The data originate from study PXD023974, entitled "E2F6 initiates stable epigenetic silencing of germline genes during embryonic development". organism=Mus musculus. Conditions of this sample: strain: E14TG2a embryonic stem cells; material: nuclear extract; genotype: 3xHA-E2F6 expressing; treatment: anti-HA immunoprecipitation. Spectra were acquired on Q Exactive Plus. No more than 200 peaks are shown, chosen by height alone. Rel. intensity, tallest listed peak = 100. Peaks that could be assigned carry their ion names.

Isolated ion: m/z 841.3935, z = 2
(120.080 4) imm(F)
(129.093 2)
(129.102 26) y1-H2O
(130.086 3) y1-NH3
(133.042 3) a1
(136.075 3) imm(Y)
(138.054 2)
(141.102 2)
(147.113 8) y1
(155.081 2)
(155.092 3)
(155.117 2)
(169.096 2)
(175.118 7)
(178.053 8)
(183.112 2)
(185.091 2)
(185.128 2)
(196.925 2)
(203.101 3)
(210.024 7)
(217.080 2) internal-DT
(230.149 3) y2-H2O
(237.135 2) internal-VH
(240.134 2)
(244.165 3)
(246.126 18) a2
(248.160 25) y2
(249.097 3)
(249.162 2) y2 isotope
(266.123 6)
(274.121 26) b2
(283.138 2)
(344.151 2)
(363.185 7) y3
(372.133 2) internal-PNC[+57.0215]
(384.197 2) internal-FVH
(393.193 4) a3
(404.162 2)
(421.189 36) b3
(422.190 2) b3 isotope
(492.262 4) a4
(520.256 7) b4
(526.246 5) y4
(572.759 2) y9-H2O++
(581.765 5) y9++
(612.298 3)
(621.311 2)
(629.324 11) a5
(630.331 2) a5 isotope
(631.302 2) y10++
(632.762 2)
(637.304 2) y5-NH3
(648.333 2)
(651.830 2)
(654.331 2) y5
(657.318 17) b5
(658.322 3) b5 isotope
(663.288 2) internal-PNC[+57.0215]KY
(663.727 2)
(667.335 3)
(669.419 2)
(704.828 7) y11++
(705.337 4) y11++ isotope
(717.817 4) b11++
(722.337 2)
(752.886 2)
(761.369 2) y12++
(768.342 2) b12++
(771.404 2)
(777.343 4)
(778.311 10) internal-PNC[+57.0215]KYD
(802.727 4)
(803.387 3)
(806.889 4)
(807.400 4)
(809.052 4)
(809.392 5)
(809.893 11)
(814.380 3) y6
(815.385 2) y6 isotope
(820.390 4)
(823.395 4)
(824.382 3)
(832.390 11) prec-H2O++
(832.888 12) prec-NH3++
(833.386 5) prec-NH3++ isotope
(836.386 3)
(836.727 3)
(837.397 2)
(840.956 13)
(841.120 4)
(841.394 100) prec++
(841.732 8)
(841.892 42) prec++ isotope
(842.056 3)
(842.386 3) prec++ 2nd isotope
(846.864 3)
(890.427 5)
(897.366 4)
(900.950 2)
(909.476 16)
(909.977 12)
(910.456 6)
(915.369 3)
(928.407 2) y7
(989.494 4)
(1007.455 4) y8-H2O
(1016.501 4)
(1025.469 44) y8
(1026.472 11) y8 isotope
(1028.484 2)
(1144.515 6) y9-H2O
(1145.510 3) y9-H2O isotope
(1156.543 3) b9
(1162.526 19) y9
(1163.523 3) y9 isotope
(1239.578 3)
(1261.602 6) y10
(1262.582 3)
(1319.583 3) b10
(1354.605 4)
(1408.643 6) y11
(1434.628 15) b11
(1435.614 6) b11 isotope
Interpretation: C[+57.0215]LFVHPNC[+57.0215]KYDTK
Reliability: near certain
Mods: carbamidomethylation on C1 and carbamidomethylation on C8
Calculated mass: 1680.7752 Da
Mass error: -1.7 ppm
Matched intensity: 70%
Protein: Zinc finger CCCH domain-containing protein 14 (Zc3h14, Q8BJ05)
Protein positions: 634-646